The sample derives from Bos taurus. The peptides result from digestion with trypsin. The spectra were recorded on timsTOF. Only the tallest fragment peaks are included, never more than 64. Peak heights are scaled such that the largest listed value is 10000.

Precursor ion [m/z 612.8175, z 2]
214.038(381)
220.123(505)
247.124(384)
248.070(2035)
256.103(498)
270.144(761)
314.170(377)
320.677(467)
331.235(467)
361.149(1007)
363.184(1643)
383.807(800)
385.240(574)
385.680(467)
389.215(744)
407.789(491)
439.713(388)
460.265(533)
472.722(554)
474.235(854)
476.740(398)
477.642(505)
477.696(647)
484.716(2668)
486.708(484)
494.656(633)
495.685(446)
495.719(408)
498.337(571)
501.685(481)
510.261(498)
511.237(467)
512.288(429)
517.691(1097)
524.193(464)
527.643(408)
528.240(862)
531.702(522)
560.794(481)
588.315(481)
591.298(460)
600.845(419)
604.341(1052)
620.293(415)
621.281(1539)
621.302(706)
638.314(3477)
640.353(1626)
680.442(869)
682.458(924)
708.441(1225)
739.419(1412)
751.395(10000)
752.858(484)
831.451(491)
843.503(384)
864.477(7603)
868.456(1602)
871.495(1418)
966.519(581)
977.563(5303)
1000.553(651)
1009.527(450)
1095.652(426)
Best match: SC(cam)LLLQFTDK
Conf.: very high, 99%
Other possibilities: none found
Mods: carbamidomethylation on C2; Calculated mass: 1223.6220 Da; Precursor error: -1.3 ppm; Matched intensity: 51%; Cleavages seen: 6 of 9; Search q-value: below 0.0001; Neutral mass: 1223.620 Da; Residues the ladder does not order: S1-C2, T8-K10
Interpreted peaks: 248.070 is b2 | 361.149 is b3 | 363.184 is y3 | 389.215 is int(LQF) | 474.235 is b4 | 510.261 is y4 | 560.794 is y9-NH3²⁺ | 620.293 is y5-H2O | 621.281 is y5-NH3 | 638.314 is y5 | 751.395 is y6 | 864.477 is y7 | 977.563 is y8